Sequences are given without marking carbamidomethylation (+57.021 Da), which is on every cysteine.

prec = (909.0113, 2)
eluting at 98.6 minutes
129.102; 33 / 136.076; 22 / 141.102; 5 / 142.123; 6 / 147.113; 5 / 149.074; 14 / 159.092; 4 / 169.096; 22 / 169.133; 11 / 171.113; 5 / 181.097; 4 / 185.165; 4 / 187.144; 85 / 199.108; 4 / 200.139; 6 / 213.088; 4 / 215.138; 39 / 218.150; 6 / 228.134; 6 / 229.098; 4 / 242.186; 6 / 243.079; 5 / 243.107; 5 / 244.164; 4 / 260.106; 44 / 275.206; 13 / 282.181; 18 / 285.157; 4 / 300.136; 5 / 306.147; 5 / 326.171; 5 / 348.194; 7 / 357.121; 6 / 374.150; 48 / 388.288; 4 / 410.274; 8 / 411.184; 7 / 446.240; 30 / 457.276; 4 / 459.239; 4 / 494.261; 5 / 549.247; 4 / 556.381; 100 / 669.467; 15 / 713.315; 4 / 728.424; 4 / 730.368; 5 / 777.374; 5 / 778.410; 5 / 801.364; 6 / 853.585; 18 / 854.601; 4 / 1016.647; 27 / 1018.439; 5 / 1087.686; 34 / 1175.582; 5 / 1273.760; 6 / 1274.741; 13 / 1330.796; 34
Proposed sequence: MQNLGWAYALIPAIKK
Certainty: 99%
Mods: none
Elemental formula: C86H137N21O20S
Calculated mass: 1816.0069 Da
Share of listed intensity explained: 64%
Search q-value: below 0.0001
Protein match: PTS mannose/fructose/sorbose transporter family subunit IID (IGS65_009085, A0AAX1K2R3)
Position in protein: 31-46
Order taken from the database: M1-Q2, A9-L10, P12-A13
Labelled peaks:
ion	m/z
y1	147.113
y2	275.206
y3	388.288
y5	556.381
y6	669.467
y8	853.585
y9	1016.647
y10	1087.686
y11	1273.760
y12	1330.796
b2	260.106
b3	374.150
b7	801.364
y1-H2O	129.102
b2-NH3	243.079
b3-NH3	357.121
b6-NH3	713.315
b9-NH3	1018.439
int(PA-CO)	141.102
int(PA)	169.096
int(LG)	171.113
int(NL-CO)	200.139
int(NL)	228.134
int(IK)	242.186
int(QN)	243.107
int(IPA)	282.181
int(NLG)	285.157
int(AYA)	306.147
int(YAL)	348.194
int(PAIK)	410.274
Imm-Y	136.076
Imm-W	159.092

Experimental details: organism=Streptococcus mutans serotype C. Conditions of this sample: material: cytoplasmic membrane; medium: Terleckyj defined medium; genotype: srtA deletion. Peptides were produced with trypsin as the protease. Tandem mass spectra were obtained on Q Exactive HF.